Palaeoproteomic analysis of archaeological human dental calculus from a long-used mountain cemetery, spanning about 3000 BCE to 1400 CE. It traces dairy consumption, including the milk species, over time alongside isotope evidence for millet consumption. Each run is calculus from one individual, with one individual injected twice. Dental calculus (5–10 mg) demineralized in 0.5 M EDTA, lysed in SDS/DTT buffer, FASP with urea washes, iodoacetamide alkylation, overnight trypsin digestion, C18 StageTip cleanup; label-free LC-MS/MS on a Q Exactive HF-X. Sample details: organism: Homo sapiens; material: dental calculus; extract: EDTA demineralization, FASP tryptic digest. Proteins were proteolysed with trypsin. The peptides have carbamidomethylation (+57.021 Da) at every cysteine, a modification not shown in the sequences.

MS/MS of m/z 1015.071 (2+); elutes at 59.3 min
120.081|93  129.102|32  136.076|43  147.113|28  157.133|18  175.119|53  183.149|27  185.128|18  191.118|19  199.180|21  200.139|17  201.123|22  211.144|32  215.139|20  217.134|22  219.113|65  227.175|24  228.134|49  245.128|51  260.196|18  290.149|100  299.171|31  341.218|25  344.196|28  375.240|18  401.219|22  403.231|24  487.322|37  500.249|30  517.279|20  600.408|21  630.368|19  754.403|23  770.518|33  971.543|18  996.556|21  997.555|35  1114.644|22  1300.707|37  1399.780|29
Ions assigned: y(1) +K = 147.11, y(2) +L = 260.20, y(4) +NL = 487.32, y(5) +I = 600.41, y(7) +GI = 770.52, y(11) = 1114.64, y(13) +DA = 1300.71, y(14) +V = 1399.78, b(2) +AF = 219.11, b(3) +A = 290.15, b(4) +I = 403.23, b(5) +N = 517.28, y(1)-H2O = 129.10, b(5)-NH3 = 500.25, a(2) = 191.12, a(4) = 375.24, internal AI-CO = 157.13, internal AI = 185.13, internal II-CO = 199.18, internal IN-CO = 200.14, internal II = 227.18, internal IN = 228.13, internal AIN = 299.17, internal INL = 341.22, imm F = 120.08
Peptide: AFAINLVDASAADGIINLLK
Estimated confidence: 99%
Mods: none
Formula: C92H153N23O28
Theoretical neutral mass: 2028.1255 Da
Precursor neutral mass: 2028.127 Da
Stretches of unproven order: A1-F2, D8-A9, S10-D13, G14-I15, N17-L18